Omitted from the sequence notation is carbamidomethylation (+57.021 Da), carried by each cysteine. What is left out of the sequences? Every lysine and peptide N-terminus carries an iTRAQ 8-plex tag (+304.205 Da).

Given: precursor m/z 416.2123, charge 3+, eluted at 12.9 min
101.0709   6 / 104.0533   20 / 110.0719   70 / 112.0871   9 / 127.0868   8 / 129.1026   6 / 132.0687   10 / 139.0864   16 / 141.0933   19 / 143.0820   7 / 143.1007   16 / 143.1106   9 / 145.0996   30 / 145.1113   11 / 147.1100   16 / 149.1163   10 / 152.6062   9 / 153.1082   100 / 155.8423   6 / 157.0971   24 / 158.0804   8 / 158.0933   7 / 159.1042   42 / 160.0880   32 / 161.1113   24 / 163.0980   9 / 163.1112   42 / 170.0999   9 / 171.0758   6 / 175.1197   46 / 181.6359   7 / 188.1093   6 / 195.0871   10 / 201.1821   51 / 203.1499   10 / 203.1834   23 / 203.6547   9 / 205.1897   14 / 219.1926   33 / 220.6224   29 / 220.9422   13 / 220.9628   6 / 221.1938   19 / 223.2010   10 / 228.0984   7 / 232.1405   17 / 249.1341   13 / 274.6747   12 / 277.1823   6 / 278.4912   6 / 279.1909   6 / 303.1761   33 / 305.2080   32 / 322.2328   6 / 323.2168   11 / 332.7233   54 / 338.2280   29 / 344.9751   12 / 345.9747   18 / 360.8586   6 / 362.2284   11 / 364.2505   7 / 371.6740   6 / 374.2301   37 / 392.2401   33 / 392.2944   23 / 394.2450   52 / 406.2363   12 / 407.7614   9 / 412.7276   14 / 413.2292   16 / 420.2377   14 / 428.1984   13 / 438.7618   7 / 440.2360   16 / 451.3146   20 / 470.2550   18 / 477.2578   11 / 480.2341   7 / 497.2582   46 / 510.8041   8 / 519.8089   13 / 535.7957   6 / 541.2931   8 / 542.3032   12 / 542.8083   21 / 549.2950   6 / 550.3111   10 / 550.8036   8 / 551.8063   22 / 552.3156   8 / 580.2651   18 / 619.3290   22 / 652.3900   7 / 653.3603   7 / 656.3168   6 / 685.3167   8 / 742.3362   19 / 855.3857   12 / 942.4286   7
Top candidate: SP(ox)GGMGHAGR
Match probability: 0.99
Lower-ranked matches: nothing close
Modified residues: oxidation on P2 | Theoretical neutral mass: 1245.6191 Da | Cleavages seen: 9 of 9 | Neutral mass: 1245.615 Da | Residues the ladder does not order: none
Interpreted peaks: 110.07: H immonium | 175.12: y1 | 497.26: y5 | 392.24: b1 | 303.18: y3 | 220.62: y4(2+) | 619.33: b4 | 104.05: M immonium | 742.34: y8 | 232.14: y2 | 440.24: y4 | 428.20: y9(2+) | 249.13: y5(2+) | 855.39: y9 | 112.09: R-17 immonium | 685.32: y7 | 158.09: y1-17 | 228.10: int. P(ox)GG | 480.23: y5-17 | 364.25: a1 | 371.67: y8(2+)

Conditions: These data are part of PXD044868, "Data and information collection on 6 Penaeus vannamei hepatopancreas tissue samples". Origin (species): Penaeus vannamei. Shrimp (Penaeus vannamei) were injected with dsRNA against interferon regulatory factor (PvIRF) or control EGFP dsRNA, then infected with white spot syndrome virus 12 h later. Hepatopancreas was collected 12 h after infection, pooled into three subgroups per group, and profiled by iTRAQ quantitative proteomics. The protease here was trypsin. The data come from Q Exactive HF.